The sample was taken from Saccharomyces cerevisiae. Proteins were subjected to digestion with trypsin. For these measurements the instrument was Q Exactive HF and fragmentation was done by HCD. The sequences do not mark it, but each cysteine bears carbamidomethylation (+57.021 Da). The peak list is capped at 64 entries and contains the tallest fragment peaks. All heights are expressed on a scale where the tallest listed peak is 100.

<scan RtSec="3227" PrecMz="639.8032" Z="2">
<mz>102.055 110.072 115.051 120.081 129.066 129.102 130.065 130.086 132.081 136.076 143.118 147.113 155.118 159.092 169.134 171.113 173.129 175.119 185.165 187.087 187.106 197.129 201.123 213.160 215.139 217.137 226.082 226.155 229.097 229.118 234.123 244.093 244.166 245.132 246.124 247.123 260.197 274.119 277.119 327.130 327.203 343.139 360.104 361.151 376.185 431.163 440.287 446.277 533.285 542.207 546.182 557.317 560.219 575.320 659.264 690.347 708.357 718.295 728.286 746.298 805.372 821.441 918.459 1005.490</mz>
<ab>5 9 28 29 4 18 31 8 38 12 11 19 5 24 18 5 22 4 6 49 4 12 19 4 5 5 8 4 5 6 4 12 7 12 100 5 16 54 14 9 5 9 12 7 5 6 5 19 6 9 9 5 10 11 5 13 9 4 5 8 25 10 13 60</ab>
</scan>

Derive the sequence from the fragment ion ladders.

The neutral mass calculated from the precursor m/z 639.8032 and charge 2+ is 1277.592 Da.

Beginning at water plus a proton (19.018), read the y ions from the C-terminus:
y1 147.113: +128.095 = K
y2 260.197: +113.084 = L/I
y3 446.277: +186.080 = W
y4 575.320: +129.043 = E
y5 690.347: +115.027 = D
y6 805.372: +115.025 = D
y7 918.459: +113.087 = L/I
y8 1005.490: +87.031 = S
Between the last y ion and the whole peptide (MH+): 273.11 = a gap that fits C(+57.02) + L/I, or S + W (order open)

b ions, from the N-terminus, starting at a proton (1.007):
b2 274.119: +273.112 = a gap that fits C(+57.02) + L/I, or S + W (order open)
b3 361.151: +87.032 = S

Partial sequence: <gap 273.112>SLDDEWLK. Each L may be isoleucine.

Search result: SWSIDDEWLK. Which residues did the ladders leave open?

Gap 273.112 -> SW (273.111)
Whole peptide: calculated 1277.593 Da, measured 1277.592.

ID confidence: 99%
Ion assignments: 102.055 E immonium, 129.102 y1-H2O, 130.086 y1-NH3, 147.113 y1, 159.092 W immonium, 173.129 int SI-CO, 201.123 int SI, 229.118 int ID, 246.124 a2, 260.197 y2, 274.119 b2, 343.139 b3-H2O, 360.104 int DDE, 361.151 b3, 446.277 y3, 546.182 int DDEW, 575.320 y4, 690.347 y5, 805.372 y6, 918.459 y7, 1005.490 y8